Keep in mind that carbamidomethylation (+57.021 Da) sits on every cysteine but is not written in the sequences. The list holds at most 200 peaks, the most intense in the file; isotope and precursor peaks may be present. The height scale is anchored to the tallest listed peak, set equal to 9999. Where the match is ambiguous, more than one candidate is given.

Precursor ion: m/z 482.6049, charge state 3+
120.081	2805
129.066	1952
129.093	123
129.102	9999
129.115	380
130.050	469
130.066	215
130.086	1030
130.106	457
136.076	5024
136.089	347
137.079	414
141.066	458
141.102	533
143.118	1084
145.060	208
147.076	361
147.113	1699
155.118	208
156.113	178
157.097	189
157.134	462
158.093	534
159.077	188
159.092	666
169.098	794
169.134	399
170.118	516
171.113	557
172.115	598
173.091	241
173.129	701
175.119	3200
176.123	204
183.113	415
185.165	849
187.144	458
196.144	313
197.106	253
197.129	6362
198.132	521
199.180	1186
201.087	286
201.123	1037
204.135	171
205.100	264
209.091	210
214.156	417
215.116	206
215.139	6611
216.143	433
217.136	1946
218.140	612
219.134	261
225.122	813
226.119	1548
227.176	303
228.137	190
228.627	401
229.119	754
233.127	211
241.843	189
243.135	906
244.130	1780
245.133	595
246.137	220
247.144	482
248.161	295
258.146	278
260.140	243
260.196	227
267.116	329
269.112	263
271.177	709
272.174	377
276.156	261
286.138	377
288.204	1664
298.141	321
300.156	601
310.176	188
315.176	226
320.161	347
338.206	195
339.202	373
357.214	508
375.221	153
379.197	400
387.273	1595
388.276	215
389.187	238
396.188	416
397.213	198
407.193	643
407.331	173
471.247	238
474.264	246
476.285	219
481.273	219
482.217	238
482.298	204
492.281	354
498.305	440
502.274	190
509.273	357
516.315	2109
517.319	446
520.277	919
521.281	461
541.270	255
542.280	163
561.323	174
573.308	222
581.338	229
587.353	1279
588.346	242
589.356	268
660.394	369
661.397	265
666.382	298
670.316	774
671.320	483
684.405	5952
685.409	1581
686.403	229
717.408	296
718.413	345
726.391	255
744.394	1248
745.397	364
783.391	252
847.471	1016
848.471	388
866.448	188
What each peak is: 175.12 is y1; 288.20 is y2; 387.27 is y3; 516.32 is y4; 587.35 is y5; 684.41 is y6; 847.47 is y7; 243.14 is b2; 471.25 is b4; 158.09 is y1-NH3; 271.18 is y2-NH3; 498.31 is y4-H2O; 225.12 is b2-H2O; 338.21 is b3-H2O; 744.39 is b6-H2O; 215.14 is a2; 298.14 is PAE internal; 300.16 is AEV internal; 357.21 is LDK internal; 407.19 is DKY internal; 520.28 is LDKY internal; 129.12 is R immonium; 136.08 is Y immonium; 137.08 is Y immonium isotope; 176.12 is y1 isotope; 216.14 is a2 isotope; 388.28 is y3 isotope; 517.32 is y4 isotope; 521.28 is LDKY internal isotope; 685.41 is y6 isotope; 745.40 is b6-H2O isotope; 848.47 is y7 isotope
Leading candidate: EILDKYPAEVLR (prob. 0.99)
Molecular formula: C66H108N16O20 | Calculated monoisotopic mass: 1444.7926 Da | Backbone bonds with an ion: 9 of 11 | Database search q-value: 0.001 | Observed mass: 1444.793 Da | Order taken from the database: E1-I2, L3-D4

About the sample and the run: Protease for the digest: trypsin. Acquired on Q Exactive HF with HCD.